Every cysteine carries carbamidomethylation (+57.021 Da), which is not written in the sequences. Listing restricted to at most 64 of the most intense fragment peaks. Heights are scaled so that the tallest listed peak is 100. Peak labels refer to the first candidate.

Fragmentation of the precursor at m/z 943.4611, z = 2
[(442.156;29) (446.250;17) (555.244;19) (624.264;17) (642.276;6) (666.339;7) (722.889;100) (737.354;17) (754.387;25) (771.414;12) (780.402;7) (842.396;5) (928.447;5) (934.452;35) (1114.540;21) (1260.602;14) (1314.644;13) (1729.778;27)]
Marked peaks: 446.250 -> y3; 771.414 -> y6; 666.339 -> y11++; 722.889 -> y12++; 780.402 -> y13++; 442.156 -> b5; 555.244 -> b6; 642.276 -> b7; 842.396 -> b9; 754.387 -> y6-NH3; 1114.540 -> y9-NH3; 1314.644 -> y11-NH3; 624.264 -> b7-H2O; 737.354 -> b8-H2O; 934.452 -> precursor-H2O++
Candidates:
* [Gln->pyro-Glu]-QSGADISISCIPIDDRR, fairly high
Modified residues: cyclisation to pyroglutamate on the N-terminus
Formula: C77H128N24O29S
Calculated mass: 1884.9000 Da
Share of listed intensity explained: 88%
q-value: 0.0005
Measured neutral mass: 1884.908 Da
Order taken from the database: Q1-A4, I8-S9, C10-I11, P12-D14, D15-R17

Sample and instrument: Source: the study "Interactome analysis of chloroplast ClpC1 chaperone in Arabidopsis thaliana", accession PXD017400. The sample derives from Arabidopsis thaliana. Sample details: material: rosette leaf, StrepTactin affinity eluate. For digestion, trypsin was used. MS/MS acquired on Q Exactive.